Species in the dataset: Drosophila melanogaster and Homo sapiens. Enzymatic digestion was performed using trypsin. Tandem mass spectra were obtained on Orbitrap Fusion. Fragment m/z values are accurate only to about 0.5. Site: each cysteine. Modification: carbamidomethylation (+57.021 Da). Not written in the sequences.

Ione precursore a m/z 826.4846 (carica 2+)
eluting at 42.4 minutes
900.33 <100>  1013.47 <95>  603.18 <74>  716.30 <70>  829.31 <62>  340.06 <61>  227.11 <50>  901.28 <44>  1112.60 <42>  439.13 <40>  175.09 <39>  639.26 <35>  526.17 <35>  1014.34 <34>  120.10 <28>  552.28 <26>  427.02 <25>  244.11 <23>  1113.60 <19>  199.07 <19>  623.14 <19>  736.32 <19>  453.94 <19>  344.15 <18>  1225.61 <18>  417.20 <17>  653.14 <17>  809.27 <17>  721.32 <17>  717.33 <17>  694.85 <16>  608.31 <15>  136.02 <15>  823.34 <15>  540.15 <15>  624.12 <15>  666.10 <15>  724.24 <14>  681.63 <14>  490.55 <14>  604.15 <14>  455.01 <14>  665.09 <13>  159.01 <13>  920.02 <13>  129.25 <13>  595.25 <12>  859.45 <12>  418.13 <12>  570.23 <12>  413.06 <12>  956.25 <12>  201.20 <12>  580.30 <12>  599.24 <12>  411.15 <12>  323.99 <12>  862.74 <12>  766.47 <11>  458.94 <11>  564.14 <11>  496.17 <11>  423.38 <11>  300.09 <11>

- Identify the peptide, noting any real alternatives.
  LSPELVLAILGELER
Confidence: 99%

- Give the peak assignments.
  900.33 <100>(y_8)  1013.47 <95>(y_9)  603.18 <74>(y_5)  716.30 <70>(y_6)  829.31 <62>(y_7)  340.06 <61>(?)  227.11 <50>(?)  901.28 <44>(y_8 iso1)  1112.60 <42>(y_10)  439.13 <40>(?)  175.09 <39>(y_1)  639.26 <35>(b_6)  526.17 <35>(?)  1014.34 <34>(y_9 iso1)  120.10 <28>(?)  552.28 <26>(?)  427.02 <25>(b_4)  244.11 <23>(?)  1113.60 <19>(y_10 iso1)  199.07 <19>(?)  623.14 <19>(?)  736.32 <19>(?)  453.94 <19>(?)  344.15 <18>(?)  1225.61 <18>(y_11)  417.20 <17>(y_3)  653.14 <17>(?)  809.27 <17>(?)  721.32 <17>(?)  717.33 <17>(y_6 iso1)  694.85 <16>(?)  608.31 <15>(?)  136.02 <15>(?)  823.34 <15>(b_8)  540.15 <15>(b_5)  624.12 <15>(?)  666.10 <15>(?)  724.24 <14>(?)  681.63 <14>(?)  490.55 <14>(?)  604.15 <14>(y_5 iso1)  455.01 <14>(?)  665.09 <13>(?)  159.01 <13>(?)  920.02 <13>(?)  129.25 <13>(?)  595.25 <12>(?)  859.45 <12>(?)  418.13 <12>(?)  570.23 <12>(?)  413.06 <12>(?)  956.25 <12>(?)  201.20 <12>(?)  580.30 <12>(?)  599.24 <12>(?)  411.15 <12>(?)  323.99 <12>(?)  862.74 <12>(?)  766.47 <11>(?)  458.94 <11>(?)  564.14 <11>(?)  496.17 <11>(?)  423.38 <11>(?)  300.09 <11>(?)

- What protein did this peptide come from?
  Vacuolar protein-sorting-associated protein 25 (Vps25, Q7JXV9, Drosophila melanogaster), residues 67 to 81.

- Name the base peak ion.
  The ion observed at m/z 900.33 is y_8. It represents the last 8 residues (AILGELER), charge 1+.

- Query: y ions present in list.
  y1, y3, y5, y6, y7, y8, y9, y10 and y11.